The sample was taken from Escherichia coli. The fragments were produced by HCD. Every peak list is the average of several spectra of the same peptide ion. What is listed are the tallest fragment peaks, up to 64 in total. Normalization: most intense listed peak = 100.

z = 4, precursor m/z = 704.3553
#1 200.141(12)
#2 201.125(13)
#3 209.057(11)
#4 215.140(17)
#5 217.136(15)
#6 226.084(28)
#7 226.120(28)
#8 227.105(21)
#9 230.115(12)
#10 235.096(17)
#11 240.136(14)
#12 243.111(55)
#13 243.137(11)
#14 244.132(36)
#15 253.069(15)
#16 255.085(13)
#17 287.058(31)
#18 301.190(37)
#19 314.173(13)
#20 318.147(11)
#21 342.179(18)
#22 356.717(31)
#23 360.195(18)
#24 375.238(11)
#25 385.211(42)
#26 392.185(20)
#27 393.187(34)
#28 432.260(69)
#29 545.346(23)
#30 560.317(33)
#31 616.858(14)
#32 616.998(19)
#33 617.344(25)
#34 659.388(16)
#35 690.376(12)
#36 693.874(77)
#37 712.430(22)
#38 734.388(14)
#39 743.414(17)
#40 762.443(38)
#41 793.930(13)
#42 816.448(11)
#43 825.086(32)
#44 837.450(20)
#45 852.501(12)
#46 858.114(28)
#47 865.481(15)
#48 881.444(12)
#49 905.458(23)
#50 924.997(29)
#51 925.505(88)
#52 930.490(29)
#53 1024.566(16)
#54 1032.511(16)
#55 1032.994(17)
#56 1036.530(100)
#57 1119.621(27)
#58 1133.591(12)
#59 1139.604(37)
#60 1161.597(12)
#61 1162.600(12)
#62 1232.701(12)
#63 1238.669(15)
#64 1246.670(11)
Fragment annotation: 712.430 = y6 | 356.717 = y6++ | 693.874 = y12++ | 743.414 = y13++ +V | 793.930 = y14++ +T | 837.450 = y15++ +S | 930.490 = y16++ +W | 1036.530 = y18++ +PD | 825.086 = y22+++ | 858.114 = y23+++ +V | 243.111 = b2 +NQ | 342.179 = b3 +V | 226.084 = b2-NH3 | 385.211 = int STVP
Top hit: NQVSADKPDWSTVPFIMADQGPVRR - 0.90
Modifications: none; Matched intensity: 33%